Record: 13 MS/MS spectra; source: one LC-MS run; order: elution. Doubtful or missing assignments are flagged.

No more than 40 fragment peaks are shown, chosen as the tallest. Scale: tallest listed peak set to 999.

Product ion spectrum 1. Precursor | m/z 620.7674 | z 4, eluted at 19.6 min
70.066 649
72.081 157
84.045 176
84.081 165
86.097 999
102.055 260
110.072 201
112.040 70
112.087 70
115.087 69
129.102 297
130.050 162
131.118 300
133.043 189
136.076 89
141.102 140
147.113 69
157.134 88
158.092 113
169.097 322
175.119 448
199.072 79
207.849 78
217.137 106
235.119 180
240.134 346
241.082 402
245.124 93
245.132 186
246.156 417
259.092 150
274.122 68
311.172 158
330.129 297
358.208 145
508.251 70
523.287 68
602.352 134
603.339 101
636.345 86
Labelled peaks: 175.119: y1 +R; 246.156: y2 +A; 508.251: y4 +FD; 636.345: y5 +K; 274.122: b2 +LC[Carbamidomethyl]; 158.092: y1-NH3; 70.066: P immonium; 72.081: V immonium; 84.045: E-H2O immonium; 84.081: K-NH3 immonium; 86.097: L/I immonium; 102.055: E immonium; 110.072: H immonium; 112.087: R-NH3 immonium; 133.043: C(cam) immonium
Assignment: LC[Carbamidomethyl]PHEQEDADC[Carbamidomethyl]SSESVKFDAR (prob. 90%)
Mass error: +1.0 ppm; Explained intensity: 50%

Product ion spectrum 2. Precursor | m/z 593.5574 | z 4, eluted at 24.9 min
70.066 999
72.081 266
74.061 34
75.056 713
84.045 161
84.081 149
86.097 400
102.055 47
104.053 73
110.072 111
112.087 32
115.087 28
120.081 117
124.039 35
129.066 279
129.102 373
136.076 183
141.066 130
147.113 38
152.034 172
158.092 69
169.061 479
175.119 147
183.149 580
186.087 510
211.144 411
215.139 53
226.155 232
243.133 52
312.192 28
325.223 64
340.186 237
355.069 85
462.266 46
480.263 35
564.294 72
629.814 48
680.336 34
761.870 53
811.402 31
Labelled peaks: 175.119: y1 +R; 462.266: y4 +LSS; 564.294: y10(2+); 629.814: y11(2+) +M; 680.336: y12(2+) +T; 761.870: y13(2+) +Y; 811.402: y14(2+) +V; 186.087: b2 +GQ; 169.061: b2-NH3; 158.092: a2; 183.149: internal PL-CO; 211.144: internal PL; 215.139: internal LE-CO; 226.155: internal PK; 243.133: internal LE; 325.223: internal PKV; 340.186: internal PLE; 70.066: P immonium; 72.081: V immonium; 74.061: T immonium; 84.045: E-H2O immonium; 84.081: K-NH3 immonium; 86.097: L/I immonium; 102.055: E immonium; 104.053: M immonium; 112.087: R-NH3 immonium; 136.076: Y immonium
Assignment: GQPLEPKVYTMGPPREELSSR (prob. 90%)
Mass error: +0.1 ppm; Explained intensity: 72%

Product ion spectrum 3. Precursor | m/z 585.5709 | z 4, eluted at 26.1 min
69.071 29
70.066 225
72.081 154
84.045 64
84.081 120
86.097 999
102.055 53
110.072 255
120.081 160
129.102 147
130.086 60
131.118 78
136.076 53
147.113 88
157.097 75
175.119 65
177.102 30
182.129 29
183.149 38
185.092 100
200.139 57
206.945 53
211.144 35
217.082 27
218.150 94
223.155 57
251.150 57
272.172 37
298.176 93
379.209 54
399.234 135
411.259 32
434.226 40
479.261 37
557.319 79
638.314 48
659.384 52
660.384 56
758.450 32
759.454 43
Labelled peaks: 147.113: y1 +K; 218.150: y2 +A; 434.226: y4 +SE; 638.314: y6 +GF; 379.209: b3 +LQH; 129.102: y1-H2O; 130.086: y1-NH3; 200.139: y2-H2O; 217.082: internal SE; 223.155: internal HL-CO; 251.150: internal HL; 479.261: internal HLLD; 70.066: P immonium; 72.081: V immonium; 84.045: E-H2O immonium; 84.081: K-NH3 immonium; 86.097: L/I immonium; 102.055: E immonium; 110.072: H immonium; 120.081: F immonium
Assignment: LQHLLDHPRHVEILGFSEAK (prob. 90%)
Mass error: -0.0 ppm; Explained intensity: 71%
Likely interfering peptide: SPILVATAVAAR (2+), giving 175.119: y1; 185.092: b2; 298.176: b3; 411.259: b4; 659.384: y7; 758.450: y8

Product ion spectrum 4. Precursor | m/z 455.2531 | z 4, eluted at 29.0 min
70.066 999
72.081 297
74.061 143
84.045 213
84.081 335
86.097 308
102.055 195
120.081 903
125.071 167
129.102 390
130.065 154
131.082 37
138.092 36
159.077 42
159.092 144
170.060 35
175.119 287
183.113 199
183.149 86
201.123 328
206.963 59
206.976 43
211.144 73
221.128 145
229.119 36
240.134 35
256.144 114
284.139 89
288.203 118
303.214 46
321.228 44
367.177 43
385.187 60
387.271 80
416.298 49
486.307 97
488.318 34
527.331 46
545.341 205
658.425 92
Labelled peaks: 175.119: y1 +R; 303.214: y2 +K; 416.298: y3 +I; 545.341: y4 +E; 658.425: y5 +L; 229.119: b2 +EV; 527.331: y4-H2O; 102.055: a1; 201.123: a2; 131.082: internal GT-CO; 159.077: internal GT; 256.144: internal PW-CO; 284.139: internal PW; 367.177: internal PWT-H2O; 385.187: internal PWT; 70.066: P immonium; 72.081: V immonium; 74.061: T immonium; 84.045: E-H2O immonium; 84.081: K-NH3 immonium; 86.097: L/I immonium; 120.081: F immonium; 159.092: W immonium
Assignment: EVPWTFGGGTKLEIKR (prob. 90%)
Mass error: -0.2 ppm; Explained intensity: 74%

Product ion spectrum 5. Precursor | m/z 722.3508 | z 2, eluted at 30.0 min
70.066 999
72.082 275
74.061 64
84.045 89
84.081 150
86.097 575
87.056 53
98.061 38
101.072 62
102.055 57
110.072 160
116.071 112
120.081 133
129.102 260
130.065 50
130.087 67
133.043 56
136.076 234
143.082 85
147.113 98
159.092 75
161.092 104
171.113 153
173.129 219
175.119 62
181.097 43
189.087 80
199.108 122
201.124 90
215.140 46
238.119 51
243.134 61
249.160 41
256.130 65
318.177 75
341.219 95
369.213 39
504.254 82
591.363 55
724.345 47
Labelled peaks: 147.113: y1 +K; 318.177: y3 +GN; 504.254: y4 +W; 724.345: y6 +GY; 189.087: b2 +ST; 129.102: y1-H2O; 130.087: y1-NH3; 161.092: a2; 171.113: internal GL; 181.097: internal TP-H2O; 199.108: internal TP; 238.119: internal PTG-H2O; 256.130: internal PTG; 369.213: internal PTGL; 70.066: P immonium; 74.061: T immonium; 84.081: K-NH3 immonium; 86.097: L/I immonium; 87.056: N immonium; 136.076: Y immonium; 159.092: W immonium
Assignment: STPTGLYGYWGNK (prob. 90%)
Mass error: +2.8 ppm; Explained intensity: 66%

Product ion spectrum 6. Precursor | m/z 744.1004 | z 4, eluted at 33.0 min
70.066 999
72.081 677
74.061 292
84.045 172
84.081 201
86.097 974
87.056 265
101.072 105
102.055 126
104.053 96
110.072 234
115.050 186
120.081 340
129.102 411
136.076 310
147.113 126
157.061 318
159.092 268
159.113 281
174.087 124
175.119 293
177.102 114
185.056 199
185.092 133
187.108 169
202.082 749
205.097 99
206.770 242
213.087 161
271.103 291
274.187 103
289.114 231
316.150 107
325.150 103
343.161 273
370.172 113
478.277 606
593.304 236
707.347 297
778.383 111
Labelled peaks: 175.119: y1 +R; 274.187: y2 +V; 478.277: y4 +GF; 593.304: y5 +D; 707.347: y6 +N; 778.383: y7 +A; 202.082: b2 +SN; 289.114: b3 +S; 185.056: b2-NH3; 271.103: b3-H2O; 370.172: b4-H2O; 174.087: a2; 159.113: internal SV-CO; 177.102: internal GF-CO; 185.092: internal SP; 187.108: internal SV; 205.097: internal GF; 213.087: internal PD; 316.150: internal SVE; 70.066: P immonium; 72.081: V immonium; 74.061: T immonium; 84.045: E-H2O immonium; 84.081: K-NH3 immonium; 86.097: L/I immonium; 87.056: N immonium; 102.055: E immonium; 104.053: M immonium; 110.072: H immonium; 120.081: F immonium; 159.092: W immonium
Assignment: SNSVEMDWVLKHTGPNSPDTANDGFVR (prob. 90%)
Mass error: +0.1 ppm; Explained intensity: 81%

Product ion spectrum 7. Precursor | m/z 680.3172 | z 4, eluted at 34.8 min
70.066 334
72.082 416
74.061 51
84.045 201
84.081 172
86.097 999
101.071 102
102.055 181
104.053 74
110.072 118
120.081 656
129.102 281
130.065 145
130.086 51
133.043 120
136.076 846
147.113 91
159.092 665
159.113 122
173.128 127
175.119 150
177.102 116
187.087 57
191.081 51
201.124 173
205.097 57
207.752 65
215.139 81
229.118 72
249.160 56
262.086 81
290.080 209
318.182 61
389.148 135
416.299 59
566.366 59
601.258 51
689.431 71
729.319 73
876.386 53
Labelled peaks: 175.119: y1 +R; 416.299: y3 +LK; 689.431: y6 +SSV; 601.258: b5; 729.319: b7 +AG; 876.386: b8 +F; 177.102: internal GF-CO; 201.124: internal EV-CO; 205.097: internal GF; 229.118: internal EV; 262.086: internal C[Carbamidomethyl]E-CO; 290.080: internal C[Carbamidomethyl]E; 389.148: internal C[Carbamidomethyl]EV; 72.082: V immonium; 74.061: T immonium; 84.045: E-H2O immonium; 84.081: K-NH3 immonium; 86.097: L/I immonium; 102.055: E immonium; 120.081: F immonium; 133.043: C(cam) immonium; 136.076: Y immonium; 159.092: W immonium
Assignment: AEREDAGFYWC[Carbamidomethyl]EVATEDSSVLKR (prob. 90%)
Mass error: +0.2 ppm; Explained intensity: 75%

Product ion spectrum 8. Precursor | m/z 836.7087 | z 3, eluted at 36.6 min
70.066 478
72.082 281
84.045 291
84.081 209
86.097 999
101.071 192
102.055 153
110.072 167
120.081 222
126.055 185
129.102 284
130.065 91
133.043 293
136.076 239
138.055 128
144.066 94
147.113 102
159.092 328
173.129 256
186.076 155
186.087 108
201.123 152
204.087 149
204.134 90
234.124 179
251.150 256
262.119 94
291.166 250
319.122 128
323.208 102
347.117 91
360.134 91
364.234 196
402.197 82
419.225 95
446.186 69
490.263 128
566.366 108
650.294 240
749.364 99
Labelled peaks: 147.113: y1 +K; 204.134: y2 +G; 291.166: y3 +S; 419.225: y4 +Q; 490.263: y5 +A; 650.294: y6 +C[Carbamidomethyl]; 749.364: y7 +V; 251.150: b2 +LH; 364.234: b3 +L; 129.102: y1-H2O; 402.197: y4-NH3; 186.087: internal GQ; 319.122: internal C[Carbamidomethyl]W-CO; 347.117: internal C[Carbamidomethyl]W; 360.134: internal C[Carbamidomethyl]AQ; 446.186: internal C[Carbamidomethyl]WV; 72.082: V immonium; 84.045: E-H2O immonium; 84.081: K-NH3 immonium; 86.097: L/I immonium; 101.071: Q immonium; 102.055: E immonium; 110.072: H immonium; 120.081: F immonium; 133.043: C(cam) immonium; 159.092: W immonium
Assignment: LHLFC[Carbamidomethyl]EEDGQALC[Carbamidomethyl]WVC[Carbamidomethyl]AQSGK (prob. 90%)
Mass error: +0.4 ppm; Explained intensity: 69%

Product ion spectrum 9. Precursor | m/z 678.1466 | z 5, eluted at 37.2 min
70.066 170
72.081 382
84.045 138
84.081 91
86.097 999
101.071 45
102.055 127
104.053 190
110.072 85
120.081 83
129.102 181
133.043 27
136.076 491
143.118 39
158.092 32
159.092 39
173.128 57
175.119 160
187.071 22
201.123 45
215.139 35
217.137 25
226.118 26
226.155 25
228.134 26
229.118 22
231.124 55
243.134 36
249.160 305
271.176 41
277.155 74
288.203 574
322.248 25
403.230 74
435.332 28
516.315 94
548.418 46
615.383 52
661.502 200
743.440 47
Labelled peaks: 175.119: y1 +R; 288.203: y2 +I; 403.230: y3 +D; 516.315: y4 +L; 615.383: y5 +V; 743.440: y7 +GA; 277.155: b2 +YI; 158.092: y1-NH3; 271.176: y2-NH3; 249.160: a2; 173.128: internal IS-CO; 187.071: internal AD; 201.123: internal IS; 215.139: internal EI-CO; 226.155: internal PK; 228.134: internal LGG; 229.118: internal LD; 243.134: internal EI; 70.066: P immonium; 72.081: V immonium; 84.045: E-H2O immonium; 84.081: K-NH3 immonium; 86.097: L/I immonium; 102.055: E immonium; 104.053: M immonium; 110.072: H immonium; 133.043: C(cam) immonium; 136.076: Y immonium
Assignment: YIADKHNMLGGC[Carbamidomethyl]PKERAEISMLEGAVLDIR (prob. 60%); else none of these (prob. 40%)

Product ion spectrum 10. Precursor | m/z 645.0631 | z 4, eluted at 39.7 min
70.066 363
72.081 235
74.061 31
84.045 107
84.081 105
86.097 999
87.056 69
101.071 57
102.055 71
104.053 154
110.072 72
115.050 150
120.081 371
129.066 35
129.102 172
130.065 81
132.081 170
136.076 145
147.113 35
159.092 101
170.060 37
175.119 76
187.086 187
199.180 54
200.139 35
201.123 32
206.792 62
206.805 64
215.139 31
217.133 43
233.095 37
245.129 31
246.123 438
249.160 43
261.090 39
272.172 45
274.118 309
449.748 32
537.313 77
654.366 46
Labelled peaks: 175.119: y1 +R; 272.172: y2 +P; 654.366: y5 +PER; 449.748: y7(2+) +PF; 274.118: b2 +SW; 246.123: a2; 201.123: internal SL; 217.133: internal FP-CO; 233.095: internal ME-CO; 245.129: internal FP; 261.090: internal ME; 70.066: P immonium; 84.045: E-H2O immonium; 86.097: L/I immonium; 87.056: N immonium; 102.055: E immonium; 104.053: M immonium; 120.081: F immonium; 159.092: W immonium
Assignment: SWMEDSLNRADNIFPFPERPR (prob. 90%)
Mass error: +0.1 ppm; Explained intensity: 64%

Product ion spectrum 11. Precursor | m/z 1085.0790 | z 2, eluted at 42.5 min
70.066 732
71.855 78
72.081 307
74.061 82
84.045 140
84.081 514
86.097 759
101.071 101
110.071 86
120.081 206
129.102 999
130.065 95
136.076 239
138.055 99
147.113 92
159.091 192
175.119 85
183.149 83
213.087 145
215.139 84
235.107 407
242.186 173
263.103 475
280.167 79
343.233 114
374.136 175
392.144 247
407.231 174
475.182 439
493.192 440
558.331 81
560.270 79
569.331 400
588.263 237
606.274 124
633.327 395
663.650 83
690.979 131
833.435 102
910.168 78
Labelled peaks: 147.113: y1 +K; 407.231: y3 +M[Oxidation]L; 633.327: y5 +PE; 263.103: b2 +DF; 392.144: b3 +E; 493.192: b4 +T; 606.274: b5 +L; 833.435: b7 +KV; 129.102: y1-H2O; 242.186: y2-H2O; 343.233: y3-CH4SO; 569.331: y5-CH4SO; 374.136: b3-H2O; 475.182: b4-H2O; 588.263: b5-H2O; 235.107: a2; 215.139: internal TL; 70.066: P immonium; 72.081: V immonium; 74.061: T immonium; 84.045: E-H2O immonium; 84.081: K-NH3 immonium; 86.097: L/I immonium; 120.081: F immonium
Assignment: DFETLKVDFLSKLPEM[Oxidation]LK (prob. 90%)
Mass error: -0.2 ppm; Explained intensity: 82%

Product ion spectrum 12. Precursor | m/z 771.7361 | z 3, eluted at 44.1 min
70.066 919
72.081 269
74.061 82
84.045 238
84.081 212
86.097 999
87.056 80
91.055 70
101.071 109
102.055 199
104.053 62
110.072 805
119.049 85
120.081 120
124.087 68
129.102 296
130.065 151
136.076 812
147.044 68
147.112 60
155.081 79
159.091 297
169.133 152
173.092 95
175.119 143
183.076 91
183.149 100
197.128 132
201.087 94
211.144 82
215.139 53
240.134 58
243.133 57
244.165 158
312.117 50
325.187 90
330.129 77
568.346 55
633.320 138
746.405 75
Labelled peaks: 175.119: y1 +R; 633.320: y5; 746.405: y6 +I; 201.087: b2 +EA; 330.129: b3 +E; 183.076: b2-H2O; 312.117: b3-H2O; 102.055: a1; 173.092: a2; 84.045: E-H2O immonium; 84.081: K-NH3 immonium; 86.097: L/I immonium; 87.056: N immonium; 101.071: Q immonium
Assignment: EAELAEKNQALQELISELER (prob. 90%)
Mass error: +0.2 ppm; Explained intensity: 33%

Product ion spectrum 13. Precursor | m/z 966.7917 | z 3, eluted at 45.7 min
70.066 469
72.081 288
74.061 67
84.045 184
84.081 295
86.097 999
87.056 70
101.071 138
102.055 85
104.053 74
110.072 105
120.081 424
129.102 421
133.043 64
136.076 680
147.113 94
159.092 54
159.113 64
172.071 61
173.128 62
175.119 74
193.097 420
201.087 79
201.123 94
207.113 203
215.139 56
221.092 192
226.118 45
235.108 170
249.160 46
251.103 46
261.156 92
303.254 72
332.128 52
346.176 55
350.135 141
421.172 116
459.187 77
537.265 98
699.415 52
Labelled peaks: 147.113: y1 +K; 74.061: y1(2+); 261.156: y2 +N; 537.265: y4 +FE; 221.092: b2 +GY; 350.135: b3 +E; 421.172: b4 +A; 129.102: y1-H2O; 332.128: b3-H2O; 193.097: a2; 172.071: internal GN; 173.128: internal SL-CO; 201.087: internal EA; 201.123: internal SL; 251.103: internal YS; 70.066: P immonium; 72.081: V immonium; 84.045: E-H2O immonium; 84.081: K-NH3 immonium; 86.097: L/I immonium; 87.056: N immonium; 102.055: E immonium; 104.053: M immonium; 120.081: F immonium; 133.043: C(cam) immonium; 136.076: Y immonium
Assignment: GYEAMYSLLGNANGAVC[Carbamidomethyl]AFPFKFENK (prob. 60%); else none of these (prob. 40%)

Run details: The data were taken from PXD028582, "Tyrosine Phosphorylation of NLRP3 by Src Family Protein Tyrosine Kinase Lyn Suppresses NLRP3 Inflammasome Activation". Source organism: Mus musculus. The proteins underwent trypsin digestion. The instrument was Q Exactive HF.